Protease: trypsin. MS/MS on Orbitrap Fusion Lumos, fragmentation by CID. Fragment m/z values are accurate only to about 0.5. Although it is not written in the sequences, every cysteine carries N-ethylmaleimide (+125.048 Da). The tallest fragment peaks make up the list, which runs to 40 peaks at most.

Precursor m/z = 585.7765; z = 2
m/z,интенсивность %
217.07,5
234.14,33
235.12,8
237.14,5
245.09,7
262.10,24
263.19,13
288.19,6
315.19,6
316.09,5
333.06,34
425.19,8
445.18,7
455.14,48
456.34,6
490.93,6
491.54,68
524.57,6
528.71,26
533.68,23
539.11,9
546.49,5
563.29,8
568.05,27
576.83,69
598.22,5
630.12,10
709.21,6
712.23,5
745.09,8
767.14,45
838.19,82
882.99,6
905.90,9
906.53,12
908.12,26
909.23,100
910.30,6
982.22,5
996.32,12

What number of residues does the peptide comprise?
A total of 9 residues.

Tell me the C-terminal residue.
The residue is arginine (R).

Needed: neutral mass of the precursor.
Result 1169.538 Da; calc: (m/z − 1.00728) × 2.

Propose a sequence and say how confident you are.
NFAACNHLR
Match confidence: high
Lower-ranked matches: none in contention

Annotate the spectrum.
234.14 [a2], 245.09 [b2-NH3], 262.10 [b2], 288.19 [y2], 315.19 [b3-H2O], 333.06 [b3], 425.19 [y3], 455.14 [y7^2+], 528.71 [y8^2+], 539.11 [y4], 576.83 [precursor-H2O^2+], 767.14 [y5], 838.19 [y6], 909.23 [y7], 910.30 [y7 isotope], 996.32 [b8]

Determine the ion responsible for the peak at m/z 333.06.
m/z: 333.06 | Ion: b3 | Description: the first 3 residues (NFA), charge 1+

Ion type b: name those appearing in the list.
b2, b3 and b8.

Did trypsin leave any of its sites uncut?
Zero missed sites.

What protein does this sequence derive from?
Pancreatic triacylglycerol lipase (Pnlip, Q6P8U6), residues 274 to 282 (not unique: other genes encoding it, 1).